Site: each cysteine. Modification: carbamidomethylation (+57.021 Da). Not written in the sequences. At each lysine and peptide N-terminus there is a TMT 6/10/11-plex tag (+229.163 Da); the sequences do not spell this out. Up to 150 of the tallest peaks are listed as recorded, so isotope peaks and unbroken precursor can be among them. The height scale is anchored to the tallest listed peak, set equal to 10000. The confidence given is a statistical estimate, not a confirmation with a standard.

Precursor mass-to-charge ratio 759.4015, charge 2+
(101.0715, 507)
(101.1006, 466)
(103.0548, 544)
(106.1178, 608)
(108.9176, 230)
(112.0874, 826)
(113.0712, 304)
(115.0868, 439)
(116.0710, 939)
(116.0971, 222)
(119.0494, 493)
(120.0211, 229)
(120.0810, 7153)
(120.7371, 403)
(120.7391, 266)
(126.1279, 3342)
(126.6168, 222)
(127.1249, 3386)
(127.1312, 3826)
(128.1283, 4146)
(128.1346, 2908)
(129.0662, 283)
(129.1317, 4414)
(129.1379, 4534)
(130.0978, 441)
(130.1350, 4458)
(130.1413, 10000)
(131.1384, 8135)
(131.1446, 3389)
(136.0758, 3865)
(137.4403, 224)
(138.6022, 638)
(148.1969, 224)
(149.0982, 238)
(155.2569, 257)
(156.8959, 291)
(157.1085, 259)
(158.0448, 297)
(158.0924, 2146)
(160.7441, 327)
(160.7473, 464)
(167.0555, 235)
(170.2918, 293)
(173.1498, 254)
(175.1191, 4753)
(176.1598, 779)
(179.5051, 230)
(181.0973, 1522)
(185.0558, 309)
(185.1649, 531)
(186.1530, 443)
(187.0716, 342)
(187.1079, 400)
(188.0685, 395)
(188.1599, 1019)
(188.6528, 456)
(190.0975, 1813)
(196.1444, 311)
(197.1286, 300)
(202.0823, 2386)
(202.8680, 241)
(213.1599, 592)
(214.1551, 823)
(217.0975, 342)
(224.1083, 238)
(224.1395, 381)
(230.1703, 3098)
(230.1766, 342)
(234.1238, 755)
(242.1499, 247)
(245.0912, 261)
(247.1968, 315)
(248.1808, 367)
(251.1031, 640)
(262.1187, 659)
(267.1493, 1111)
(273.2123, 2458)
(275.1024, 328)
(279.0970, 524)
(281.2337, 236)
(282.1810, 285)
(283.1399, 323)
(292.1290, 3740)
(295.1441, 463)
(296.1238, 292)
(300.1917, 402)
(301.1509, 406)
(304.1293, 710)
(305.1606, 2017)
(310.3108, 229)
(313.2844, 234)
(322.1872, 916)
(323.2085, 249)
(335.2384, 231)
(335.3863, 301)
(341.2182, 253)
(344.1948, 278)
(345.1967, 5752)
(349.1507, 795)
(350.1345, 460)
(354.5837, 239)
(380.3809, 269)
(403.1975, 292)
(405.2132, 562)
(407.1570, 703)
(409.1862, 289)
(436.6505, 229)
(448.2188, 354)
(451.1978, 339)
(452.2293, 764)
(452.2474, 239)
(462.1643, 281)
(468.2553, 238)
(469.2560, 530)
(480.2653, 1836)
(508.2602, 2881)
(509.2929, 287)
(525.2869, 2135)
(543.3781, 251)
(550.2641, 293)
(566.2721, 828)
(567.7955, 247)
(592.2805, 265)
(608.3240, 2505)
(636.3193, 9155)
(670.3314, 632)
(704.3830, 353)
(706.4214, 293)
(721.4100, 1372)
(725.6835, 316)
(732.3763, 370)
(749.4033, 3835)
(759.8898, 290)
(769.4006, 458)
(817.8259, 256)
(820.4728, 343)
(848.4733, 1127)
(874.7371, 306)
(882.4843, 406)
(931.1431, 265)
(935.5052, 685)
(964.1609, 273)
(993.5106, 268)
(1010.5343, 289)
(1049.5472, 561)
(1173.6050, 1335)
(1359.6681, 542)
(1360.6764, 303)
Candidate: DYQLVSNFFR
Certainty: 99%
Modifications: only the fixed ones
Chemical formula: C68[13C]4H105N16[15N]O19
Calculated mass: 1516.7877 Da
Error: +0.5 ppm
Share of listed intensity explained: 78%
Observed mass: 1516.788 Da
Peak labels: [(175.1191, "y1+"), (322.1872, "y2+"), (469.2560, "y3+"), (670.3314, "y5+"), (769.4006, "y6+"), (882.4843, "y7+"), (1010.5343, "y8+"), (1173.6050, "y9+"), (345.1967, "b1+"), (508.2602, "b2+"), (636.3193, "b3+"), (749.4033, "b4+"), (848.4733, "b5+"), (935.5052, "b6+"), (1049.5472, "b7+"), (157.1085, "y1-H2O+"), (158.0924, "y1-NH3+"), (305.1606, "y2-NH3+"), (452.2293, "y3-NH3+"), (566.2721, "y4-NH3+"), (993.5106, "y8-NH3+"), (732.3763, "b4-NH3+"), (480.2653, "a2+"), (608.3240, "a3+"), (721.4100, "a4+"), (820.4728, "a5+"), (185.1649, "internal LV-CO"), (187.1079, "internal VS"), (202.0823, "internal SN"), (213.1599, "internal LV"), (214.1551, "internal QL-CO"), (234.1238, "internal NF-CO"), (242.1499, "internal QL"), (262.1187, "internal NF"), (267.1493, "internal FF-CO"), (282.1810, "internal LVS-H2O"), (283.1399, "internal VSN-H2O"), (292.1290, "internal YQ"), (295.1441, "internal FF"), (300.1917, "internal LVS"), (301.1509, "internal VSN"), (341.2182, "internal QLV"), (349.1507, "internal SNF"), (405.2132, "internal YQL"), (409.1862, "internal NFF"), (448.2188, "internal VSNF"), (101.0715, "imm(Q)"), (112.0874, "imm(R-NH3)"), (120.0810, "imm(F)"), (136.0758, "imm(Y)"), (230.1703, "tag ion"), (126.1279, "reporter"), (127.1249, "reporter"), (127.1312, "reporter"), (128.1283, "reporter"), (128.1346, "reporter"), (129.1317, "reporter"), (129.1379, "reporter"), (130.1350, "reporter"), (130.1413, "reporter"), (131.1384, "reporter"), (131.1446, "reporter")]

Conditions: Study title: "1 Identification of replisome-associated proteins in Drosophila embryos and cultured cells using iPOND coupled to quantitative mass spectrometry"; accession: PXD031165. The origin of the sample is Drosophila melanogaster. Sample details: material: whole embryos; time: 3-5 h after egg laying (post-MZT); extract: iPOND streptavidin pull-down of EdU-labelled nascent chromatin; multiplexed conditions: EdU pulse and thymidine chase replicates. The digesting enzyme was trypsin. Fragmentation mode: HCD.